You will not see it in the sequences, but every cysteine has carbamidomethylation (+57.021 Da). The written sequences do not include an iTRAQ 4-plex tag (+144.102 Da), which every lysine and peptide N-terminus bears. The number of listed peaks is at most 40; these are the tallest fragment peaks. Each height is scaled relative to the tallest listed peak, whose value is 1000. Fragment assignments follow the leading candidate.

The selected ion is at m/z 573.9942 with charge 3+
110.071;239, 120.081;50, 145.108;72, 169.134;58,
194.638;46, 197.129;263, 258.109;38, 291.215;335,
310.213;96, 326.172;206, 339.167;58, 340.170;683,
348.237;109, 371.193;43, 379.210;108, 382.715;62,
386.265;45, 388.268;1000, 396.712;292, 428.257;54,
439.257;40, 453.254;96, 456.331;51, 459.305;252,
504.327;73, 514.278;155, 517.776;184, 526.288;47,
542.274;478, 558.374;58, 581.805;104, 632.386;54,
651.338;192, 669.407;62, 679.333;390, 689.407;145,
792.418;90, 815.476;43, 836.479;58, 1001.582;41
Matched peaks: {"291.215": "y1 +K", "388.268": "y2 +P", "194.638": "y2 2+", "459.305": "y3 +A", "558.374": "y4 +V", "815.476": "y6 +EQ", "379.210": "b2 +AY", "542.274": "b3 +Y", "679.333": "b4 +H", "340.170": "b4 2+", "792.418": "b5 +L", "396.712": "b5 2+", "453.254": "b6 2+ +L", "517.776": "b7 2+ +E", "581.805": "b8 2+ +Q", "669.407": "y5-NH3", "514.278": "a3", "651.338": "a4", "258.109": "int(EQ)", "371.193": "int(LEQ)", "110.071": "immonium H", "145.108": "cleaved tag"}
Ranked matches:
- AYYHLLEQVAPK 0.99
Modified residues: only the fixed ones
Formula: C76[13C]6H126N18[15N]2O20
Monoisotopic mass: 1718.9599 Da
Explained intensity: 77%
Cleavages seen: 10 of 11
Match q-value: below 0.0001
Protein: Plastin-2 (Lcp1, Q61233)
Position in protein: 298-309
Precursor neutral mass: 1718.961 Da

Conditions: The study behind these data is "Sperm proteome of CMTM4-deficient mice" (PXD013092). Sample: Mus musculus. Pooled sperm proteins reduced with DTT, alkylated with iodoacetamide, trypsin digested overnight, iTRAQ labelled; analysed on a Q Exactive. Sample details: material: sperm; itraq mix: Cmtm4 knockout and wild type. The digestion used trypsin. Mass spectrometer used: Q Exactive.